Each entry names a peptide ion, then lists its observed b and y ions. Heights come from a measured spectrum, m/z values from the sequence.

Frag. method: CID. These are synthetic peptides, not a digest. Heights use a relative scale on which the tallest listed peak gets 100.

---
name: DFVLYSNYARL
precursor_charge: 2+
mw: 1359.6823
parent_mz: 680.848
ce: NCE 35
masses: [263.103,288.203,359.240,362.171,475.255,500.267,522.303,549.801,615.301,623.335,636.346,638.318,723.378,725.350,839.393,886.442,999.526,1002.457,1073.494,1098.594,1229.595]
heights: [8,7,5,16,15,2,7,5,100,2,10,17,22,5,2,29,18,4,7,3,2]
ann: ["b2","y2","y3","b3","b4","y8++","y4","y9++","b10++","y10++","y5","b5","y6","b6","b7","y7","y8","b8","b9","y9","b10"]

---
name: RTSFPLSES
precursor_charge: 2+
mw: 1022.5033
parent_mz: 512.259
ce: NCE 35
masses: [235.092,295.158,322.124,351.700,395.216,459.738,492.257,532.261,702.393,789.425,918.468]
heights: [9,3,14,6,9,100,54,43,54,34,20]
ann: ["y2","b5++","y3","b6++","b7++","b8++","b4","y5","b6","b7","b8"]

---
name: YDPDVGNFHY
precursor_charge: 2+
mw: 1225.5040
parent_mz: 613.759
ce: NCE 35
masses: [279.098,466.208,474.714,491.177,523.222,532.228,590.246,637.273,736.341,948.421,1045.437]
heights: [9,3,100,2,3,2,8,11,4,23,1]
ann: ["b2","y3","y8++","b4","b9++","y9++","b5","y5","y6","y8","b9"]